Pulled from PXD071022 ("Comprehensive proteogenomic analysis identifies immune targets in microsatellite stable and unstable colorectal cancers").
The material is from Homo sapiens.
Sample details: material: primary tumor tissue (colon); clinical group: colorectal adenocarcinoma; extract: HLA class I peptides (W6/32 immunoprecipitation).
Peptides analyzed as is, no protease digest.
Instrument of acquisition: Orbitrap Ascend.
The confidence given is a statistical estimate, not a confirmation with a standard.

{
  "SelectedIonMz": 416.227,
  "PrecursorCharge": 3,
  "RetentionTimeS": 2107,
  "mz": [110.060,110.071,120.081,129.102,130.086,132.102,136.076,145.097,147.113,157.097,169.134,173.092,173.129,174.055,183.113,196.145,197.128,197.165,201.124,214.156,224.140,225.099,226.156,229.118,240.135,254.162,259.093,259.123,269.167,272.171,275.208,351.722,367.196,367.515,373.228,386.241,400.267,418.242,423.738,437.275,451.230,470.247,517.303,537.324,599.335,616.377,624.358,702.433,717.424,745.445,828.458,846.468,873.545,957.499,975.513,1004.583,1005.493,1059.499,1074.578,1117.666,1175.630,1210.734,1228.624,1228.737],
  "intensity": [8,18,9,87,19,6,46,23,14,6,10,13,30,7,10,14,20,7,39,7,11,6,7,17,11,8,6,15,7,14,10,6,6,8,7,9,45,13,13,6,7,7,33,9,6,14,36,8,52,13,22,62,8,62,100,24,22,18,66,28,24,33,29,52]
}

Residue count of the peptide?
Number of residues: 11.

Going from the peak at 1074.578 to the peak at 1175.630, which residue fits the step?
The interval measures 101.052 and matches threonine (T), residue mass 101.048.

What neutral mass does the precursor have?
The m/z less the proton mass (1.00728), all multiplied by 3, is 1245.659 Da.

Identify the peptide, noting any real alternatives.
ATVEETVVRDK
Estimated probability: 99%

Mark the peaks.
129.102 [y1-H2O]; 130.086 [y1-NH3]; 145.097 [a2]; 147.113 [y1]; 173.092 [b2]; 418.242 [y3]; 423.738 [y7++]; 616.377 [y5]; 717.424 [y6]; 828.458 [y7-H2O]; 846.468 [y7]; 957.499 [y8-H2O]; 975.513 [y8]; 1074.578 [y9]; 1175.630 [y10]
Looks chimeric with: KIMKDILEKK/3 at m/z 415.93, with 275.208 [y2]; 373.228 [b3]; 745.445 [y6]; 873.545 [y7]; 1004.583 [y8]; 1117.666 [y9]